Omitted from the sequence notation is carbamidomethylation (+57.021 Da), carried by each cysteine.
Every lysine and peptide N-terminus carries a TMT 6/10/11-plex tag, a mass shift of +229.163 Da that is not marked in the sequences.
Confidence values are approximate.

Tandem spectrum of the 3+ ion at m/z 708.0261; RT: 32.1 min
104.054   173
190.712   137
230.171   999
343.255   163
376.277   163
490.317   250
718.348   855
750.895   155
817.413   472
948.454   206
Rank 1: TEEEVMVLDDQNNK
Probability correct: 90%
Other candidates: n/a
Matched intensity: 87%
Backbone bonds with an ion: 5 of 13
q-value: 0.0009
Protein match: Myosin-9 isoform X1 (myh9b, A0AC58J082)
Identified fragments: imm M at 104.05; whole tag at 230.17; y1 at 376.28; y2 at 490.32; b4 at 718.35; b5 at 817.41; b6 at 948.45

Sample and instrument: The sample was taken from Danio rerio. Sample details: material: testis; time: 21 days exposure. The protein sample was treated with trypsin for digestion. Instrument of acquisition: Q Exactive.